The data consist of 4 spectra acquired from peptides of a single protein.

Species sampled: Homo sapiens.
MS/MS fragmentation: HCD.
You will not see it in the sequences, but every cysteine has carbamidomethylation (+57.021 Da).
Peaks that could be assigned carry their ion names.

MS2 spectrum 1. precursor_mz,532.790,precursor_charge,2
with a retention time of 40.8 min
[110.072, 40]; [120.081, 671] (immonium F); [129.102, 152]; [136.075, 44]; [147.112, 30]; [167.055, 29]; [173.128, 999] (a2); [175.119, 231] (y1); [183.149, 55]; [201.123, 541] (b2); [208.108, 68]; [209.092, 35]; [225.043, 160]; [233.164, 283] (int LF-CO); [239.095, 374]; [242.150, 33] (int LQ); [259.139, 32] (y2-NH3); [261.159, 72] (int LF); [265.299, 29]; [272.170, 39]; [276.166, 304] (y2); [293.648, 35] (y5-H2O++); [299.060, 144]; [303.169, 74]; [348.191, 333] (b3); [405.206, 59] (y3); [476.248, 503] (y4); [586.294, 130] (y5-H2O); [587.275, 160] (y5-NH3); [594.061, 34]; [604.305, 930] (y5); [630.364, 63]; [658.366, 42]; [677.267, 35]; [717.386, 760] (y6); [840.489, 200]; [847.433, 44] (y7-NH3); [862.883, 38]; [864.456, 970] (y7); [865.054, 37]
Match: SLFLQAETR, 99%

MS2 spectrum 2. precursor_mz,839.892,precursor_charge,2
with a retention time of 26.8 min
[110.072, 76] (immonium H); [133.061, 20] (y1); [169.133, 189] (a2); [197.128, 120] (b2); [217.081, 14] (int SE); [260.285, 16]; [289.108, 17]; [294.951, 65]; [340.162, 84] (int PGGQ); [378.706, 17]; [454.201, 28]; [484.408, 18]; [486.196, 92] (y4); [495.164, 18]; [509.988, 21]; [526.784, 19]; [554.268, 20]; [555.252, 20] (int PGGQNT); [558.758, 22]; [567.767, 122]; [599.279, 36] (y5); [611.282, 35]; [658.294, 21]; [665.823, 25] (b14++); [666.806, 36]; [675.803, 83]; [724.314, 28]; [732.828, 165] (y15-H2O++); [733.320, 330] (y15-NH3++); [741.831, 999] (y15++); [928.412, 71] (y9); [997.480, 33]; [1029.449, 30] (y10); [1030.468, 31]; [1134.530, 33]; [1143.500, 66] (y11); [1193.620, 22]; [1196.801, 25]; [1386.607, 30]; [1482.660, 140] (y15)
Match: PVPGGQNTGGSQLHSEN, 99%

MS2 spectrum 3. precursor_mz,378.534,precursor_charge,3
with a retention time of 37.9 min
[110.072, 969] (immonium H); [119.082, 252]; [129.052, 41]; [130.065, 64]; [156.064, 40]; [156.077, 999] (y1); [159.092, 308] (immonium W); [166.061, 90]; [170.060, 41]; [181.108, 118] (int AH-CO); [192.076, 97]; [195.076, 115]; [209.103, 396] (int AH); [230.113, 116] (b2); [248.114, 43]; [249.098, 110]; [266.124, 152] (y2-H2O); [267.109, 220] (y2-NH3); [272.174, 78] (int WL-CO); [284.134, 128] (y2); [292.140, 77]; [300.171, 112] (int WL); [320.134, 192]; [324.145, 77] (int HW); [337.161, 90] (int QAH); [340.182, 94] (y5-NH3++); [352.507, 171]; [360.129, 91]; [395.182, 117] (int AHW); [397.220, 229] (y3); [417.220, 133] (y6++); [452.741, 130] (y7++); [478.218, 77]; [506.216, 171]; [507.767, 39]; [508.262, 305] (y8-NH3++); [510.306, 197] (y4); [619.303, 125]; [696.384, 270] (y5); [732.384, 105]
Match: TQAHWLLQH, 99%

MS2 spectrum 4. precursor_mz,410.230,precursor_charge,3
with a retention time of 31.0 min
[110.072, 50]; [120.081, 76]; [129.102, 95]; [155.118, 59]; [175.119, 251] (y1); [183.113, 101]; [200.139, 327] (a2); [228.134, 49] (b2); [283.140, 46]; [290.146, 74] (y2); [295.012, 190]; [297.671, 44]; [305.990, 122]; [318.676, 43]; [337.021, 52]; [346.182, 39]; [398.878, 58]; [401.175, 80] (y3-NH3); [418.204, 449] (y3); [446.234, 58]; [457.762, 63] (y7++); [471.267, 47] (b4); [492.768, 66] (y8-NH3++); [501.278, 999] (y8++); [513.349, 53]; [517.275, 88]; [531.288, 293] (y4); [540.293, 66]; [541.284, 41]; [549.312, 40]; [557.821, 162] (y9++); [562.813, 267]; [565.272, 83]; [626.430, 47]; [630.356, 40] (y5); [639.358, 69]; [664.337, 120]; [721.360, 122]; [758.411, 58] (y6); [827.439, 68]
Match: NLSRQVLQDR, 99%

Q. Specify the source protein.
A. SH2 domain-containing protein 2A (SH2D2A, Q9NP31).

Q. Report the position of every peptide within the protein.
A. SLFLQAETR (67-75), TQAHWLLQH (81-89), PVPGGQNTGGSQLHSEN (329-345), NLSRQVLQDR (369-378).

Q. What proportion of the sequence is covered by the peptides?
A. Of the 389 residues in the protein, the peptides cover 45, or 12%.